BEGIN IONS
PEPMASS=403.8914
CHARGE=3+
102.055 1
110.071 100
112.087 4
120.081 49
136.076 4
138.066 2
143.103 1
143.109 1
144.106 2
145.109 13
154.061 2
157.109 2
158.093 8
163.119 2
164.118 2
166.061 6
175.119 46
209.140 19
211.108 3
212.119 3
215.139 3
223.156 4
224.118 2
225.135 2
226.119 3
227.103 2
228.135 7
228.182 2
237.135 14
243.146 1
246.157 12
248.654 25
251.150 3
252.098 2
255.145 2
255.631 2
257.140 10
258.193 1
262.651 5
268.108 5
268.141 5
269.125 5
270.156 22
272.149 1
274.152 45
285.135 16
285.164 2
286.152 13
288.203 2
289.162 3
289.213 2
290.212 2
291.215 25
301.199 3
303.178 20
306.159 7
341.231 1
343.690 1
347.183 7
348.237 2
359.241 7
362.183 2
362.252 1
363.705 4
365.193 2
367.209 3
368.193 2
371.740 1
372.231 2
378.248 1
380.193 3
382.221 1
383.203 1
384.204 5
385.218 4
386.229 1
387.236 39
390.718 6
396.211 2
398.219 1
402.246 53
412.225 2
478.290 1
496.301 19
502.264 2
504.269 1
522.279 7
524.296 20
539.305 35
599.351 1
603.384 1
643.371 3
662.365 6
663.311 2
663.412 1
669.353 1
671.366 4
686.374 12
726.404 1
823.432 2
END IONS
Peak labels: imm. E (102.06), imm. H (110.07), imm. R-NH3 (112.09), imm. F (120.08), whole tag (145.11), y1-H2O (157.11), y1-NH3 (158.09), y1 (175.12), internal-HV-CO (209.14), internal-IH-CO (223.16), internal-VQ (228.14), internal-HV (237.14), a1 (246.16), internal-IH (251.15), internal-HF-CO (257.14), b3 2+ (262.65), y4 2+ (270.16), b1 (274.15), internal-HF (285.14), y2-NH3 (286.15), y2 (303.18), y5 2+ (343.69), a2 (359.24), internal-HVQ (365.19), internal-FHV (384.20), y3-NH3 (385.22), b2 (387.24), p-NH3 3+ (398.22), y3 (402.25), a3 (496.30), y4-NH3 (522.28), b3 (524.30), y4 (539.31), a4 (643.37), y5-NH3 (669.35), b4 (671.37), y5 (686.37), y6 (823.43)
Top candidate: [iTRAQ4plex]-EIHFHVQR [0.99]
Modifications: an iTRAQ 4-plex tag on the N-terminus; Molecular formula: C52[13C]3H84N17[15N]O13; Precursor mass error: -1.0 ppm; Organism: Mus musculus; Measured neutral mass: 1208.652 Da; Order taken from the database: none

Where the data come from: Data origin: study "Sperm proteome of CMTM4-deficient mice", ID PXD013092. Sample origin: Mus musculus. Sample details: material: sperm; itraq mix: Cmtm4 knockout and wild type. enzyme=trypsin. Run on Q Exactive.